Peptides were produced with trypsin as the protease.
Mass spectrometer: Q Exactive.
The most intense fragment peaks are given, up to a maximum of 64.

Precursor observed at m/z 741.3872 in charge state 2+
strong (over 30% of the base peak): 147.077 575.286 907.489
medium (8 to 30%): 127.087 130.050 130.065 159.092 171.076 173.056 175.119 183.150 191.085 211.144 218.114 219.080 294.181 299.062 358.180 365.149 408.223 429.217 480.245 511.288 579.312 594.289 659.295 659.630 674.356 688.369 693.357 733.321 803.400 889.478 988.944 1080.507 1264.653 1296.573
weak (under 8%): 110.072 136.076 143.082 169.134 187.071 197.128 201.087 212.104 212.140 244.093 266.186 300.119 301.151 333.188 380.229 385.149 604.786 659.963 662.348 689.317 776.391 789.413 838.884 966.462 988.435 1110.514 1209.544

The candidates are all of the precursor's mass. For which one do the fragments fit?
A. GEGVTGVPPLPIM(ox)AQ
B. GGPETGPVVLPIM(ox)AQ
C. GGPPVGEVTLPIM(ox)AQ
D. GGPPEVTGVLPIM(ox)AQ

Candidate C. Matches (b and y ions) = 9 for A, 8 for B, 12 for C and 8 for D.

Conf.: firm, 99%
Peak annotations:
130.050: y1-NH3
147.077: y1
169.134: internal PV-CO
183.150: internal LP-CO
187.071: internal GE
191.085: internal M(ox)A-CO
197.128: internal PV
201.087: y2-NH3
211.144: internal LP
212.104: b3
218.114: y2
219.080: internal M(ox)A
294.181: internal PPV
301.151: y3-CH4SO
358.180: internal PIM(ox)
365.149: y3
380.229: a5
408.223: b5
429.217: internal PIM(ox)A
480.245: internal PPVGE
511.288: y5-CH4SO
575.286: y5
579.312: internal PPVGEV
594.289: b7
688.369: y6
693.357: b8
776.391: b9-H2O
789.413: y7
889.478: b10-H2O
907.489: b10
1264.653: b13
Likely interfering peptide: WSENYENNLASR (2+), giving y1 175.119, y3 333.188, y6 674.356, y7 803.400, y8 966.462, y9 1080.507, y10 1209.544, y11 1296.573